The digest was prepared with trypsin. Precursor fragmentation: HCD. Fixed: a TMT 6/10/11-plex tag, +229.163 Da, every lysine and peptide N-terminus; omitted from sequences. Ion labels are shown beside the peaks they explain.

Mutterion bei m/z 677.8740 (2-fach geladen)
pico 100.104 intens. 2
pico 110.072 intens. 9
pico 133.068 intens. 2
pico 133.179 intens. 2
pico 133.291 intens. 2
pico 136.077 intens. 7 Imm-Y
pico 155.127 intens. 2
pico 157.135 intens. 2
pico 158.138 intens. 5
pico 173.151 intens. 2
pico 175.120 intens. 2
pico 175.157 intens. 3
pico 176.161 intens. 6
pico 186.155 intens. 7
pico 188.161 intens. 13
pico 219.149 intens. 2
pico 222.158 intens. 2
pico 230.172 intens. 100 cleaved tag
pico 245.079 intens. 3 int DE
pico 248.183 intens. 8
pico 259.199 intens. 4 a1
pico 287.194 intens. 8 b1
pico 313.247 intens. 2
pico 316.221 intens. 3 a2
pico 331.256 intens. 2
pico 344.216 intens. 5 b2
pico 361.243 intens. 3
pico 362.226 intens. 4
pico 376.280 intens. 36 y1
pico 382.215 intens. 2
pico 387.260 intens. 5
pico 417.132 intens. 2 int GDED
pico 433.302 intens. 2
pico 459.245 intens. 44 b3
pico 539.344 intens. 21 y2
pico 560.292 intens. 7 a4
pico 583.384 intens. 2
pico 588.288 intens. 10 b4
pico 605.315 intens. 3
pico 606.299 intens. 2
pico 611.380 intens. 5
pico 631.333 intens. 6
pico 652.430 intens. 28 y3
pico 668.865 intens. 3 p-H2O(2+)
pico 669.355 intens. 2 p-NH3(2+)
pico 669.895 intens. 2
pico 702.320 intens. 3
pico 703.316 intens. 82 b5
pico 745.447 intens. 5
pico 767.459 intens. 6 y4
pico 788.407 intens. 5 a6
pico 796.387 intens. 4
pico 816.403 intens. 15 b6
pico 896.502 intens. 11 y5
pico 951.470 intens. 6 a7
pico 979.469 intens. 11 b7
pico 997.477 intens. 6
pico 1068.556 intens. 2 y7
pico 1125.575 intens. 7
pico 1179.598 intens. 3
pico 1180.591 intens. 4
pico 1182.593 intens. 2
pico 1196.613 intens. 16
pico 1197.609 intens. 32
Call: GGDEDLYK, 99%
Mods: only the fixed ones; Calculated mass: 1353.7182 Da; Precursor error: +11.3 ppm